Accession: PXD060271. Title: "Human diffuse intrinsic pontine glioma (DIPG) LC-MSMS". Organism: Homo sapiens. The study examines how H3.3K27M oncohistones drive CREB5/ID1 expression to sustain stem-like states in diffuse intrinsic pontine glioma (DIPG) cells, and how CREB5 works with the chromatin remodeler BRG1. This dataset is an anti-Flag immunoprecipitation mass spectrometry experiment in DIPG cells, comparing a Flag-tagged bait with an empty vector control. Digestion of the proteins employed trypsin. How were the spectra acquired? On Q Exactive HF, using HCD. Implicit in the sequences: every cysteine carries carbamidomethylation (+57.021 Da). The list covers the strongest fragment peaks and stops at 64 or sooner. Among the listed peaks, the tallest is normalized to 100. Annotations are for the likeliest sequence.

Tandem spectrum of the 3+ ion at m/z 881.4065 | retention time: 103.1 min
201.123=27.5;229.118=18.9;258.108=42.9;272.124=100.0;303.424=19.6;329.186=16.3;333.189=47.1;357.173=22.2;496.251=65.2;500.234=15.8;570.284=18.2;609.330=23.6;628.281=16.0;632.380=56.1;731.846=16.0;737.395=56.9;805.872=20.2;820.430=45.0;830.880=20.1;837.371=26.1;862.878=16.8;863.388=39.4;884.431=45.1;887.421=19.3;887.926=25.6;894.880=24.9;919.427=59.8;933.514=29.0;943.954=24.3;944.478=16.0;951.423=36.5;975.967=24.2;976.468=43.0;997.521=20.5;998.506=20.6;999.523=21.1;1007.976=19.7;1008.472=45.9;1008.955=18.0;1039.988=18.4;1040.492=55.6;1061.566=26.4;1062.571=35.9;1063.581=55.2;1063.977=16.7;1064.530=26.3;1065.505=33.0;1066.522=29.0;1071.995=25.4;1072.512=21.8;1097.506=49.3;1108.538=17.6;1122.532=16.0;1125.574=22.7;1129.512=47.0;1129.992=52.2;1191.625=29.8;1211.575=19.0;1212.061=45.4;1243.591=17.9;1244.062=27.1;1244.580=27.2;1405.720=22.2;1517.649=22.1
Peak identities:
* 333.189 = y3
* 496.251 = y4
* 609.330 = y5
* 737.395 = y6
* 884.431 = y7
* 997.521 = y8
* 1125.574 = y9
* 837.371 = y13(2+)
* 894.880 = y14(2+)
* 951.423 = y15(2+)
* 1071.995 = y17(2+)
* 1129.512 = y18(2+)
* 272.124 = b3
* 500.234 = b5
* 628.281 = b6
* 1517.649 = b13
* 820.430 = y7-CH4SO
* 933.514 = y8-CH4SO
* 1108.538 = y9-NH3
* 862.878 = y14-CH4SO(2+)
* 1039.988 = y17-CH4SO(2+)
* 1097.506 = y18-CH4SO(2+)
First choice: GVDLDQLLDMSYEQLM[+15.9949]QLYSAR + a potassium ion in place of a proton (+37.956 Da) (site open)
Match confidence: 90%
From protein: Small ribosomal subunit protein uS19 (RPS15, P62841)
Organism: Homo sapiens
Neutral mass: 2641.198 Da